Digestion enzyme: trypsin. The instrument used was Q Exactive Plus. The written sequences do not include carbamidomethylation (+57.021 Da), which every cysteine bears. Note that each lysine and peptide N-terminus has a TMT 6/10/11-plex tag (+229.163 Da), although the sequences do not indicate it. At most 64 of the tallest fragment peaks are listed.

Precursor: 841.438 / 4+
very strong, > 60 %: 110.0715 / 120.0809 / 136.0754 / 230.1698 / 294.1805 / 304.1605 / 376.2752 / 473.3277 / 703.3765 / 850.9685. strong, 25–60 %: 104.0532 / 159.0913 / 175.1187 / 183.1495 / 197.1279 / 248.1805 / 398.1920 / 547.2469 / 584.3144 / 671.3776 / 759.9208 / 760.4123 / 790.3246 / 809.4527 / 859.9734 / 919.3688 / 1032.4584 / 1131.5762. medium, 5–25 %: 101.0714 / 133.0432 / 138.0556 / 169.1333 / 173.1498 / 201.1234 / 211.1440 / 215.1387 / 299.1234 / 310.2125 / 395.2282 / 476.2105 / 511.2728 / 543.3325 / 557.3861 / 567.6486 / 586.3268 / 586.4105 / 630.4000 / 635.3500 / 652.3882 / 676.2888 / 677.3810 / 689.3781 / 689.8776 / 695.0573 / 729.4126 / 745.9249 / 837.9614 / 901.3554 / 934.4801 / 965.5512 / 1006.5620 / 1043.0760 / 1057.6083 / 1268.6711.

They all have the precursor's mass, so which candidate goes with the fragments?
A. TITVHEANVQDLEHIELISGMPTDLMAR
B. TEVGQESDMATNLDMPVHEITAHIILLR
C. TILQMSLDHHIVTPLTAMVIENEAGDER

It is C, TILQMSLDHHIVTPLTAMVIENEAGDER.

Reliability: 99%
Matched peaks: [(101.0714, "Q immonium"), (104.0532, "M immonium"), (110.0715, "H immonium"), (175.1187, "y1"), (183.1495, "int PL-CO"), (197.1279, "int LT-H2O"), (201.1234, "int SL"), (211.1440, "int PL"), (215.1387, "int LT"), (230.1698, "tag ion"), (304.1605, "y2"), (476.2105, "y4"), (547.2469, "y5"), (557.3861, "b3"), (676.2888, "y6"), (677.3810, "b16+++"), (703.3765, "b10++"), (759.9208, "b11++"), (790.3246, "y7"), (809.4527, "b12++"), (850.9685, "b13-H2O++"), (859.9734, "b13++"), (901.3554, "y8-H2O"), (919.3688, "y8"), (1006.5620, "b16-H2O++"), (1032.4584, "y9")]